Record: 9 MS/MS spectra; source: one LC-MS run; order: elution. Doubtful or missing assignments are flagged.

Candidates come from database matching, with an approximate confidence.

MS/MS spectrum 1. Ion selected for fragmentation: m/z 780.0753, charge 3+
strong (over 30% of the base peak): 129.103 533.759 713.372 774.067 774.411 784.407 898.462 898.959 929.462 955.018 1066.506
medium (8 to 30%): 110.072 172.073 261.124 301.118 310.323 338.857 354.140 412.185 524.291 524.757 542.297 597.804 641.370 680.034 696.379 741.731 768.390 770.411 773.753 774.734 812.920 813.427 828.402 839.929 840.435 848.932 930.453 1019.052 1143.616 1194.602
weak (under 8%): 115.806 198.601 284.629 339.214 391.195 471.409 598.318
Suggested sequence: NGEKLVEPYIKHTDPNAQQR selected as M+1
Assignment confidence: high
Alternatives: -
Peak labels: y_6 at 713.372, y_9 at 1066.506, y_9²⁺ at 533.759, parent-NH3³⁺ at 774.067, y_13²⁺ at 784.407, y_15²⁺+i at 898.959, y_8 at 929.462, y_16²⁺ at 955.018, y_15²⁺ at 898.462, b_5 at 542.297, b_7 at 770.411, y_9-H2O²⁺ at 524.757, b_14²⁺+i at 813.427, y_14-H2O²⁺+i at 840.435, b_3 at 301.118, imm. H at 110.072, y_17²⁺ at 1019.052, y_14-H2O²⁺ at 839.929, b_10 at 1143.616, y_19³⁺ at 741.731, y_14²⁺ at 848.932, y_7 at 828.402, b_14²⁺ at 812.920, y_10 at 1194.602, b_6 at 641.370, y_10²⁺ at 597.804, b_2 at 172.073, b_12-NH3²⁺ at 696.379, b_4-NH3 at 412.185, b_5-H2O at 524.291, internal-HTD at 354.140, parent-H2O³⁺ at 773.753, internal-PY at 261.124

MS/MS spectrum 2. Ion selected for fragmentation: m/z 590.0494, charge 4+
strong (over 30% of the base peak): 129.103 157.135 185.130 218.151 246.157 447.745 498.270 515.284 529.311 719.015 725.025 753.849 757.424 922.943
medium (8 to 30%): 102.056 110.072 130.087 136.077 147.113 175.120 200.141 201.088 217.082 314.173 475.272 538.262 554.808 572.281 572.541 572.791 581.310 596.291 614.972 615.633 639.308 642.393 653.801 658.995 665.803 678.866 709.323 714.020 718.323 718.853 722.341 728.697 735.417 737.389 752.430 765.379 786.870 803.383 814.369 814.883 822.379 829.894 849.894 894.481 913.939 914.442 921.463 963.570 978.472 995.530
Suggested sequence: ALEAKPAAVAEDAPAEAAKPAEAK, carrying a calcium ion in place of two protons (+37.947 Da) at an undetermined site
Assignment confidence: fairly high
Alternatives: -
Peak labels: y_1-H2O at 129.103, a_2 at 157.135, y_5 at 515.284, b_2 at 185.130, y_19²⁺ at 922.943, y_22³⁺ at 725.025, y_15²⁺ at 753.849, y_2 at 218.151, b_19³⁺ at 614.972, y_19³⁺ at 615.633, y_1 at 147.113, y_13²⁺ at 653.801, y_2-H2O at 200.141, b_8 at 752.430, b_16²⁺ at 786.870, y_19-NH3²⁺ at 914.442, b_22³⁺ at 714.020, y_17-H2O²⁺ at 829.894, b_17²⁺ at 822.379, y_16²⁺ at 803.383, b_15²⁺ at 722.341, y_14-H2O²⁺ at 709.323, b_8-NH3 at 735.417, imm. E at 102.056, y_1-NH3 at 130.087, y_14²⁺ at 718.323, y_19-H2O²⁺ at 913.939, y_20-NH3²⁺ at 978.472, b_3 at 314.173, internal-EA at 201.088

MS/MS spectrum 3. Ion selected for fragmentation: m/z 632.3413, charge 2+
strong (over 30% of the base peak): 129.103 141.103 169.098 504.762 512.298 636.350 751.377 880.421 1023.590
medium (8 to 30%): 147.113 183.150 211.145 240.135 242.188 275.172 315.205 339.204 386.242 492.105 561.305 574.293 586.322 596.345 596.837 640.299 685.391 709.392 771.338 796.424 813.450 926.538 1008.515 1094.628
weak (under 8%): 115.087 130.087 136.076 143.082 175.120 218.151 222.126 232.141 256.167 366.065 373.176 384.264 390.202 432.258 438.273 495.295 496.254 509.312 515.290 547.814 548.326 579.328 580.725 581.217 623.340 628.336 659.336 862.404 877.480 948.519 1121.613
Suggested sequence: AALKEN(+0.98)GFTVGR
Assignment confidence: high
Alternatives: -
Peak labels: y_8 at 880.421, y_7 at 751.377, y_6 at 636.350, y_9²⁺ at 504.762, y_9 at 1008.515, y_10²⁺ at 561.305, y_8-H2O at 862.404, b_2 at 143.082, b_3 at 256.167, parent-H2O²⁺ at 623.340, b_6 at 628.336, a_2 at 115.087, y_2 at 232.141, y_4 at 432.258, b_5-H2O at 495.295, y_1 at 175.120, y_5 at 579.328, b_4 at 384.264, internal-KEN(+0.98) at 373.176

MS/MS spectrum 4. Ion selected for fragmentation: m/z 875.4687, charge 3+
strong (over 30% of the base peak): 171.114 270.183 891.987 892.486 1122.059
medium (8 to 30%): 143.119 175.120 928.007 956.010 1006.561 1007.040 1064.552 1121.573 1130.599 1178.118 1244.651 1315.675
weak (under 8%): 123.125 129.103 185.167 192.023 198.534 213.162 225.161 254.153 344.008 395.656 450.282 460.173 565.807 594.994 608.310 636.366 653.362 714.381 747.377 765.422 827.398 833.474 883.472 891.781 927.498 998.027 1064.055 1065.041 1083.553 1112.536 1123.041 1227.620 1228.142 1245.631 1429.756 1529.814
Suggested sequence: AVVIDDTGAPGVTIANPEAFKD(-18.01)ASKR
Assignment confidence: low
Alternatives: AVVIDDTGAPGVTIANPEAFKDAS(-18.01)KR - very low
These differ only in where the modification sits.
Peak labels for the first candidate: y_17²⁺+i at 892.486, y_17²⁺ at 891.987, b_3 at 270.183, b_2 at 171.114, y_22²⁺ at 1121.573, y_10 at 1130.599, y_19²⁺ at 956.010, y_12 at 1315.675, y_23²⁺ at 1178.118, y_21²⁺+i at 1064.552, a_2 at 143.119, y_11 at 1244.651, y_18²⁺+i at 928.007, y_1 at 175.120, y_20²⁺ at 1006.561, internal-VI-CO at 185.167, y_18²⁺ at 927.498, y_21²⁺ at 1064.055, y_7 at 833.474, y_14 at 1529.814, y_10²⁺ at 565.807, y_17-NH3²⁺ at 883.472, internal-PGV at 254.153, y_24²⁺ at 1227.620, y_20-NH3²⁺ at 998.027, y_22-H2O²⁺ at 1112.536, internal-VI at 213.162, y_14²⁺ at 765.422, b_7 at 714.381

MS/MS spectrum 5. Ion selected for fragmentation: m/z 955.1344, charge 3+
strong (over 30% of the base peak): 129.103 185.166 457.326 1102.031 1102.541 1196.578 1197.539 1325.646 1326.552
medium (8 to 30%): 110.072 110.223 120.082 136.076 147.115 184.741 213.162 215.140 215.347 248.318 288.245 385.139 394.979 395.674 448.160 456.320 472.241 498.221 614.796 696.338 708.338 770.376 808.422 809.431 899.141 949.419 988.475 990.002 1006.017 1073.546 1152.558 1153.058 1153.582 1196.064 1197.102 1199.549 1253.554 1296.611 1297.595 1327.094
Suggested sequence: VLGSDSTGGITEIQAHVPMAEMQEYAK selected as M+1
Assignment confidence: fairly high
Alternatives: -
Peak labels: y_10 at 1197.539, a_2 at 185.166, y_20²⁺+i at 1102.541, y_20²⁺ at 1102.031, y_1-H2O at 129.103, b_2 at 213.162, b_11 at 988.475, y_21²⁺+i at 1153.058, y_11 at 1296.611, y_22²⁺ at 1196.064, imm. Y at 136.076, b_5 at 472.241, y_21²⁺ at 1152.558, y_1 at 147.115, imm. H at 110.072, y_12-H2O²⁺ at 708.338

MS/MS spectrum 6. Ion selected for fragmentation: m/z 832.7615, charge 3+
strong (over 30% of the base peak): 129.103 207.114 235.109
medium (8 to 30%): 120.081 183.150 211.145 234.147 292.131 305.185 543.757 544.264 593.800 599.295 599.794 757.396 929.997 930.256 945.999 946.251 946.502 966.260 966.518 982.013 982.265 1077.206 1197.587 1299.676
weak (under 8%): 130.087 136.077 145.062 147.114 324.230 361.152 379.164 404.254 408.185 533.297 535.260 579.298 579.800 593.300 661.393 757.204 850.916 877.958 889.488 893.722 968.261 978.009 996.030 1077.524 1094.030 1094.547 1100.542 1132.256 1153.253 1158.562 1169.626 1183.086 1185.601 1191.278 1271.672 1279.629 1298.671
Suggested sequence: GRDYHWLTGVIPPEALTPDSDR selected as M+1
Assignment confidence: low
Alternatives: -
Peak labels: y_11²⁺+i at 599.794, y_11 at 1197.587, y_11²⁺ at 599.295, b_9²⁺ at 543.757, b_10²⁺+i at 593.800, b_11+i at 1299.676, b_10²⁺ at 593.300, b_11 at 1298.671, y_10 at 1100.542, b_20-H2O²⁺ at 1094.547, b_9-NH3²⁺ at 535.260, b_10 at 1185.601, imm. Y at 136.077, b_6²⁺ at 408.185

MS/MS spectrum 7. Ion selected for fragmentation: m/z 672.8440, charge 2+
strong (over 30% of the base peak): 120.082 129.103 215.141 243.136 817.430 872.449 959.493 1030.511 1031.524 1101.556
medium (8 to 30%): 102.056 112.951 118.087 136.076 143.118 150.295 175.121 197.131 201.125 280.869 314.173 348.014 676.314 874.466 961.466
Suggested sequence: ELAASPVEWWR selected as M+1
Assignment confidence: high
Alternatives: -
Peak labels: y_6 at 872.449, a_2 at 215.141, y_9 at 1101.556, b_2 at 243.136, y_8 at 1030.511, b_3 at 314.173, y_1 at 175.121, a_1 at 102.056, internal-PV at 197.131

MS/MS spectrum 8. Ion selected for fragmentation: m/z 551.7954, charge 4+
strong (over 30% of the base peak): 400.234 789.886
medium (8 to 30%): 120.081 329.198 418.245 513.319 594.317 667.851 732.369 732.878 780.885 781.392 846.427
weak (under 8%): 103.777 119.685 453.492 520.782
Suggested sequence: RIPISSDRDFFEDLLAAT(-18.01)R
Assignment confidence: low
Alternatives: -
Peak labels: b_13²⁺ at 789.886, y_4 at 400.234, b_14²⁺ at 846.427, b_11²⁺ at 667.851, y_5 at 513.319, b_10²⁺ at 594.317, y_3 at 329.198, b_12²⁺ at 732.369, b_13-H2O²⁺+i at 781.392, b_13-H2O²⁺ at 780.885, imm. F at 120.081, b_9²⁺ at 520.782

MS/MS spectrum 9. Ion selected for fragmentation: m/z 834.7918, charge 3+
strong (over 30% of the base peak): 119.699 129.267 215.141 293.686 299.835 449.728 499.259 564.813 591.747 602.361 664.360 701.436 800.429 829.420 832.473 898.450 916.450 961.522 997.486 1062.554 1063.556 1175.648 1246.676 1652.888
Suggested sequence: PYAGGVNAVSVLQALTEMVGLDAVK
Assignment confidence: fairly high
Alternatives: -
Peak labels: y_10+i at 1063.556, y_10 at 1062.554, y_6 at 602.361, y_8 at 832.473, y_11 at 1175.648, b_9 at 829.420, b_10-H2O at 898.450, y_12 at 1246.676, b_10 at 916.450, b_17-H2O at 1652.888

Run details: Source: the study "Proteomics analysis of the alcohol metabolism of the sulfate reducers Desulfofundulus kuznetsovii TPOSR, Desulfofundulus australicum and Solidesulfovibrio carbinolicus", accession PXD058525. The protease used was trypsin. The measurements used Orbitrap Exploris 480 as the mass spectrometer and HCD for fragmentation.